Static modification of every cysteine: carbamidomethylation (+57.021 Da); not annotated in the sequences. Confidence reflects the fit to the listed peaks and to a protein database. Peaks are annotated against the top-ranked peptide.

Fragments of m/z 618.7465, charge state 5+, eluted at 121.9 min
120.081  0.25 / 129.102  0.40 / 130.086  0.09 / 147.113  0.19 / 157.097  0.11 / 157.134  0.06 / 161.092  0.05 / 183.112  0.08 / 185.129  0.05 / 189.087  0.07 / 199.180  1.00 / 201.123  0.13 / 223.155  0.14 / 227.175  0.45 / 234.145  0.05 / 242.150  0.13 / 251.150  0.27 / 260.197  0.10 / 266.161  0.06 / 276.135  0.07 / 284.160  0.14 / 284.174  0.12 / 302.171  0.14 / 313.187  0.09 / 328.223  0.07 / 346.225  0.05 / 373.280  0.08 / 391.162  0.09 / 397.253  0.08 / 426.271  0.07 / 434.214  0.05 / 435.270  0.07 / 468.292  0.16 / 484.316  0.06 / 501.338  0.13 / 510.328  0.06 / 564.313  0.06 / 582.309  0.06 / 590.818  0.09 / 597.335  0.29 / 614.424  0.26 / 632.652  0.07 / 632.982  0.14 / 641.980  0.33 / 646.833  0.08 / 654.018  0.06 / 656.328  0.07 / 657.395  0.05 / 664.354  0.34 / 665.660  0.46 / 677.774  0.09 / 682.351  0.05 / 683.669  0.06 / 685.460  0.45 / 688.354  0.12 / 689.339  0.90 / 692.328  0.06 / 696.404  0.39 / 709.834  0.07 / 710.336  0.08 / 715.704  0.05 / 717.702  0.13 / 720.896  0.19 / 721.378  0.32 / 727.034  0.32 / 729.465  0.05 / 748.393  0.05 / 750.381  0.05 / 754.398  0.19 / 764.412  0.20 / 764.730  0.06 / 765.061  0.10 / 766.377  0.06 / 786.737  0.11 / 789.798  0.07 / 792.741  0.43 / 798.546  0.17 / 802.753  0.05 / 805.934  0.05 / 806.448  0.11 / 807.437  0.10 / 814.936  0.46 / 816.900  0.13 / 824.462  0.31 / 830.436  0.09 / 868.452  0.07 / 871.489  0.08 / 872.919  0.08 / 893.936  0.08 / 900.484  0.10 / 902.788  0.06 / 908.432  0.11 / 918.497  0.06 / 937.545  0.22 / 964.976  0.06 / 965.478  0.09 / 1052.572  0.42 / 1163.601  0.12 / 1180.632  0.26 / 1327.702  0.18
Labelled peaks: 147.113 y(1) +K | 260.197 y(2) +L | 373.280 y(3) +I | 501.338 y(4) +Q | 614.424 y(5) +L | 685.460 y(6) +A | 798.546 y(7) +L | 729.465 y(14)^2 | 251.150 b(2) +HL | 435.270 b(4) +LA | 564.313 b(5) +E | 709.834 b(11)^2 | 766.377 b(12)^2 +I | 816.900 b(13)^2 +T | 893.936 b(15)^2 +PG | 641.980 b(16)^3 +H | 665.660 b(17)^3 +A | 689.339 b(18)^3 +A | 727.034 b(19)^3 +I | 764.730 b(20)^3 +I | 129.102 y(1)-H2O | 130.086 y(1)-NH3 | 484.316 y(4)-NH3 | 346.225 b(3)-H2O | 223.155 a(2) | 313.187 ALQ internal | 426.271 LALQ internal | 434.214 YNR internal | 120.081 imm F | 710.336 b(11)^2 iso1 | 765.061 b(20)^3 iso1
Call: HLLAECFYNRNITPGHAAIILALQILK
Est. probability: 0.99
Mass error: -1.5 ppm
Explained intensity: 36%
Cleavages seen: 18 of 26
Protein match: 60 kDa SS-A/Ro ribonucleoprotein homolog (LOC113494479, A0A7E5VK22)
Protein positions: 444-470
Observed mass: 3088.696 Da

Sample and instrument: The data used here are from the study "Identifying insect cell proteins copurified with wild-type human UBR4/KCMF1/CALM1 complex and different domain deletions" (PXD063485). Species of origin: Trichoplusia ni. Recorded for this sample: strain: High Five cells; material: purified recombinant human UBR4/KCMF1/CALM1 complex with copurified insect proteins; extract: HisTrap affinity and size-exclusion purification. Digested with trypsin. Instrument: Orbitrap Exploris 480 (fragmentation by HCD).